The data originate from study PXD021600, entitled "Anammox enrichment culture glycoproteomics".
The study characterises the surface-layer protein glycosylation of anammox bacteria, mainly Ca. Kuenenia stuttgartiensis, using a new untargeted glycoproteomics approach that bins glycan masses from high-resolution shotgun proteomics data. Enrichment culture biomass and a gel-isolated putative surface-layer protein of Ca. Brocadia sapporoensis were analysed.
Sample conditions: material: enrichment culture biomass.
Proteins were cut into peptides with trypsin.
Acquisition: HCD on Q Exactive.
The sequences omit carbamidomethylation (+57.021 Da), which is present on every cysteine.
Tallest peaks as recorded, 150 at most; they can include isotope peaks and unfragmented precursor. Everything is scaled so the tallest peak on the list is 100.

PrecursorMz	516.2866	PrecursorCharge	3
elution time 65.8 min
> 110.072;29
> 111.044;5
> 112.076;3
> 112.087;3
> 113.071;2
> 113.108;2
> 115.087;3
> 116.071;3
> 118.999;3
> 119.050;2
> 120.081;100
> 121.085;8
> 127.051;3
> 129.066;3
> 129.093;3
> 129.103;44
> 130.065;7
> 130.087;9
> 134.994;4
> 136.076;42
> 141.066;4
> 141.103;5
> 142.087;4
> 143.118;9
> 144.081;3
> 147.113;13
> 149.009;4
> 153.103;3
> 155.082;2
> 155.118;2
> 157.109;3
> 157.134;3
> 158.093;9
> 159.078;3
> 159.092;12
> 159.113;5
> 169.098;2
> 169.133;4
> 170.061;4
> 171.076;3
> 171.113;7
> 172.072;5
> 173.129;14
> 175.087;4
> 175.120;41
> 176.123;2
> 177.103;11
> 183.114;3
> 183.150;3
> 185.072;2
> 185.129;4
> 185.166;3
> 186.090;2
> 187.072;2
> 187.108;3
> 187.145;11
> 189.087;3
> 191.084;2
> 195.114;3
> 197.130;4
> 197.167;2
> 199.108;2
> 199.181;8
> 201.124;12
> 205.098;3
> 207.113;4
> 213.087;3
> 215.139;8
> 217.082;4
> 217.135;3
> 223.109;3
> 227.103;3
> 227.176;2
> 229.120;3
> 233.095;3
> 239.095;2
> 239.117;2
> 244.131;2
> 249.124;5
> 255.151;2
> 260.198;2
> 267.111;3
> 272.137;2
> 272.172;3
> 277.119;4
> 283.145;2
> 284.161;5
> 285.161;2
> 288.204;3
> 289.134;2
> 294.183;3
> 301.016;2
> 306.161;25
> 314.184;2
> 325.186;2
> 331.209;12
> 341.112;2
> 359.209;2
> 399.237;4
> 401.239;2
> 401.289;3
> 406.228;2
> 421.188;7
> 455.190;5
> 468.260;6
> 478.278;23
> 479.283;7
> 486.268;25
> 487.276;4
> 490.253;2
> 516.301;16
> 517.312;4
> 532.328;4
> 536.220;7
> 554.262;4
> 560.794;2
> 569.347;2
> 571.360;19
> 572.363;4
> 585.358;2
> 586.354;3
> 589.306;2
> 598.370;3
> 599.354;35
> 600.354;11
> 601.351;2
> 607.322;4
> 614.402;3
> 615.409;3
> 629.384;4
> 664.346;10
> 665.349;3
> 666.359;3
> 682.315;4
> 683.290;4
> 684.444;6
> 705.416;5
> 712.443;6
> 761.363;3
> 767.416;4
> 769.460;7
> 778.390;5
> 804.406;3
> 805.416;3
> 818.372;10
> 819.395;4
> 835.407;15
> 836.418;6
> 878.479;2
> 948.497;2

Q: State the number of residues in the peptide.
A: Peptide length = 14 residues.

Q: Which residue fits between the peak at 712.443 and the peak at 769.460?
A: Delta = 57.017; match: glycine (G) (residue mass 57.021).

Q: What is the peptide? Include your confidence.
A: {"RLESILGNGEFGVR": "confident, 99%"}

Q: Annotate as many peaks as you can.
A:
112.087: imm(R-NH3)
120.081: imm(F)
121.085: imm(F) isotope
157.109: y1-H2O
158.093: y1-NH3
175.120: y1
176.123: y1 isotope
314.184: y3-NH3
331.209: y3
399.237: b3
468.260: b4-H2O
478.278: y4
479.283: y4 isotope
486.268: b4
487.276: b4 isotope
571.360: a5
572.363: a5 isotope
589.306: y5-H2O
599.354: b5
600.354: b5 isotope
607.322: y5
664.346: y6
665.349: y6 isotope
684.444: a6
712.443: b6
761.363: y7-NH3
769.460: b7
778.390: y7
835.407: y8
836.418: y8 isotope
948.497: y9
Probably co-isolated: TSHEVQKIEELSFDDMR [z=4] - b2 189.087, y2 306.161, y3 421.188, b4 455.190, b5 554.262, b6 682.315